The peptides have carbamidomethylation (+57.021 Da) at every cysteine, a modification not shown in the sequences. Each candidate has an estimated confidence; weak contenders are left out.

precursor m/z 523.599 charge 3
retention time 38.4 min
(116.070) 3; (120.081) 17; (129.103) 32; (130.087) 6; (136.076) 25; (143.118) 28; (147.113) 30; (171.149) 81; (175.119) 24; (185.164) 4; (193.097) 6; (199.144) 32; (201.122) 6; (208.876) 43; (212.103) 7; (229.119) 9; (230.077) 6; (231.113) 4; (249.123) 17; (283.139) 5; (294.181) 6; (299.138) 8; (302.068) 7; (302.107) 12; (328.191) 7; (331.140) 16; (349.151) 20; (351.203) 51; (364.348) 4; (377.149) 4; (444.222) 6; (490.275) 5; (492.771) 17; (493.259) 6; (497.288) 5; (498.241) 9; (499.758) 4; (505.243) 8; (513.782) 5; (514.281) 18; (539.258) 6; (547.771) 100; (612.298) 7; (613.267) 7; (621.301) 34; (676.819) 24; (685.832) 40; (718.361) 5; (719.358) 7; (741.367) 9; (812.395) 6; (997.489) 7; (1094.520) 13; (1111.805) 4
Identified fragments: {"y1": 175.119, "y4": 498.241, "y5": 613.267, "y6": 741.367, "y7": 812.395, "y9": 997.489, "y10": 1094.520, "y10^2+": 547.771, "y11^2+": 621.301, "y12^2+": 685.832, "b2": 199.144, "b3": 328.191, "y10-NH3^2+": 539.258, "y11-H2O^2+": 612.298, "y12-H2O^2+": 676.819, "a2": 171.149, "internal VE-CO": 201.122, "internal PN": 212.103, "internal VE": 229.119, "internal PNA": 283.139, "immonium F": 120.081}
Sequence: VVEFPNAAKDEHGR, 0.99
Mods: none | Molecular formula: C68H105N21O22 | Monoisotopic mass: 1567.7743 Da | Bond coverage: 9 of 13 | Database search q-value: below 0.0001

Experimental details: The sample: organism: Liquorilactobacillus hordei; strain: TMW 1.1822; material: whole culture cells; treatment: none (single culture); time: 10 hour; medium: water kefir medium. The proteins underwent trypsin digestion. Mass spectrometer: Q Exactive HF. Fragmentation method: HCD.